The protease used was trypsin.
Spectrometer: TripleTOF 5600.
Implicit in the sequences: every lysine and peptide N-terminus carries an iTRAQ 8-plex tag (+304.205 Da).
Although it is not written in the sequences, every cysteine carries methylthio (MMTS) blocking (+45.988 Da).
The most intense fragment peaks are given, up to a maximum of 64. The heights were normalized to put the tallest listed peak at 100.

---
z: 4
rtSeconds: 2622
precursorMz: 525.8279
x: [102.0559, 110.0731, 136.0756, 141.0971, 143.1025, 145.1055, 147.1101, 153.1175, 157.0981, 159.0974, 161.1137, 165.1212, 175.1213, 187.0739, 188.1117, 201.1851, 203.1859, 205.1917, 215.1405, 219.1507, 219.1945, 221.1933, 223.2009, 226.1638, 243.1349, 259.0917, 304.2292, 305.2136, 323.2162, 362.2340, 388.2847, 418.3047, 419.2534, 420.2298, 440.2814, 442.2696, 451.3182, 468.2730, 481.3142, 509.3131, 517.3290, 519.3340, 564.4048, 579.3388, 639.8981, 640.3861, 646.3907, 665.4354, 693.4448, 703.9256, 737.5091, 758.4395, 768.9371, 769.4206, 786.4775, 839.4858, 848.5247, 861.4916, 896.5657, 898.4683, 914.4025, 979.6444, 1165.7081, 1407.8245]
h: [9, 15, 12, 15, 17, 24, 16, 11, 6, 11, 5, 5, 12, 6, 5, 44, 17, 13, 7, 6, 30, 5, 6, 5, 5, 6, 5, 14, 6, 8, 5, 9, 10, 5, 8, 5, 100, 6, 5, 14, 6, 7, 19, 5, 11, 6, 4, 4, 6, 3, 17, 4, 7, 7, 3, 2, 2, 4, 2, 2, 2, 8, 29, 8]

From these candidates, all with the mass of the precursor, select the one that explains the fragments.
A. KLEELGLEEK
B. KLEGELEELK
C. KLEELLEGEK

Option: B; peptide: KLEGELEELK. The matched b and y ions number 5 for A, 10 for B and 4 for C.

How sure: 0.90
Fragment matches:
mz,ion
451.3182,y1+ +K
226.1638,y1++
564.4048,y2+ +L
693.4448,y3+ +E
737.5091,b1+ +K
979.6444,b3+ +LE
1165.7081,b5+ +GE
639.8981,b6++ +L
1407.8245,b7+ +E
768.9371,b8++ +E
481.3142,b3-H2O++
102.0559,immonium E
305.2136,whole tag